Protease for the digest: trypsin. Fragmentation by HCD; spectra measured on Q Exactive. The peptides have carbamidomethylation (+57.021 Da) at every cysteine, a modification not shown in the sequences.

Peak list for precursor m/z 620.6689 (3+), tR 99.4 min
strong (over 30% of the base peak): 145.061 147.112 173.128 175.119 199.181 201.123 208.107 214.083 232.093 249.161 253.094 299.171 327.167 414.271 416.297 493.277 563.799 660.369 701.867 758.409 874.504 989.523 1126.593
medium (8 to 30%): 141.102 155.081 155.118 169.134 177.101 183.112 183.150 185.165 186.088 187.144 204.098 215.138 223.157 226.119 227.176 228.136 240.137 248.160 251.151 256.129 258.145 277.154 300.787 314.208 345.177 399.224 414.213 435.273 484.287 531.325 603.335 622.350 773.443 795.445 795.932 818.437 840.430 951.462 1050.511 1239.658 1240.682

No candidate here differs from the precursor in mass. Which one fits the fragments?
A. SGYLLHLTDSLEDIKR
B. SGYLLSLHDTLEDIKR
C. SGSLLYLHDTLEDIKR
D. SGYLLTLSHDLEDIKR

Answer C: SGSLLYLHDTLEDIKR.

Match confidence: 99%
Peak identities:
145.061 b(2)
173.128 int(SL-CO)
175.119 y(1)
183.112 int(SL-H2O)
187.144 int(TL-CO)
199.181 int(LL-CO)
201.123 int(SL)
204.098 a(3)
214.083 b(3)-H2O
215.138 int(TL)
223.157 int(LH-CO)
227.176 int(LL)
232.093 b(3)
249.161 int(LY-CO)
251.151 int(LH)
253.094 int(HD)
258.145 int(GSL)
277.154 int(LY)
314.208 int(SLL)
327.167 b(4)-H2O
345.177 b(4)
414.213 int(YLH)
416.297 y(3)
531.325 y(4)
563.799 y(9)^2
660.369 y(5)
701.867 y(11)^2
758.409 y(12)^2
773.443 y(6)
874.504 y(7)
989.523 y(8)
1126.593 y(9)
1239.658 y(10)